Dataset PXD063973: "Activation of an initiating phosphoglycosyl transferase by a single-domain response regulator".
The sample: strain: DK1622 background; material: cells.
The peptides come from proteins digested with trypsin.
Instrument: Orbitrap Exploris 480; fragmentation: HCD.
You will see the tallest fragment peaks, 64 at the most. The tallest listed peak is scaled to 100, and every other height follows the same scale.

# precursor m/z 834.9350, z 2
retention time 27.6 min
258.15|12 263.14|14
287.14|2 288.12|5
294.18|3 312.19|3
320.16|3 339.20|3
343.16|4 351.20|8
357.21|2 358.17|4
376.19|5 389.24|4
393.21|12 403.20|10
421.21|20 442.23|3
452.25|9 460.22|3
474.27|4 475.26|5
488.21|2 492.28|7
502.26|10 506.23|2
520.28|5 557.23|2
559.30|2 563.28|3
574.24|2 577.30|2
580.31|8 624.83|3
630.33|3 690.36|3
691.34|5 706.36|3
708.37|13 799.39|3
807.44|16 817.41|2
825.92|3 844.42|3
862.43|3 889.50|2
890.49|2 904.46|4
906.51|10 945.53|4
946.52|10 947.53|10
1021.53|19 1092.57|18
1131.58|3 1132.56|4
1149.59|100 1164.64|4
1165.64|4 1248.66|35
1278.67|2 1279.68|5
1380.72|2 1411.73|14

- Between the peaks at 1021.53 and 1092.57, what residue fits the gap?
  Measured gap 71.04 versus residue mass 71.04: a match to alanine (A).

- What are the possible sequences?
    GTVYVGADVVQQTFGK (confidence 99%)

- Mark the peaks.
  b3 (258.15); int(VY) (263.14); int(YVG) (320.16); int(VGAD) (343.16); y3 (351.20); int(QQT) (358.17); a4 (393.21); b4-H2O (403.20); b4 (421.21); int(DVVQ) (442.23); y4 (452.25); a5 (492.28); b5-H2O (502.26); b5 (520.28); y5-NH3 (563.28); b6 (577.30); y5 (580.31); y12++ (624.83); b7-H2O (630.33); y6-H2O (690.36); y6-NH3 (691.34); y13++ (706.36); y6 (708.37); y7 (807.44); precursor-H2O++ (825.92); b9-H2O (844.42); b9 (862.43); y8 (906.51); y9 (1021.53); y10 (1092.57); y11-H2O (1131.58); y11-NH3 (1132.56); y11 (1149.59); y12 (1248.66); y13 (1411.73)

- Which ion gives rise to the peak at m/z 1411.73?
  The annotation at m/z 1411.73 is y13, which stands for the last 13 residues (YVGADVVQQTFGK), charge 1+.

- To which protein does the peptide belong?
  STAS/SEC14 domain-containing protein (MXAN_7297, Q1CW13), residues 94 to 109.

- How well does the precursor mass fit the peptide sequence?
  With a calculated m/z of 834.9332, the error comes to +2.1 ppm.

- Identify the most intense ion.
  m/z 1149.59 is labelled y11, which refers to the last 11 residues (GADVVQQTFGK), charge 1+.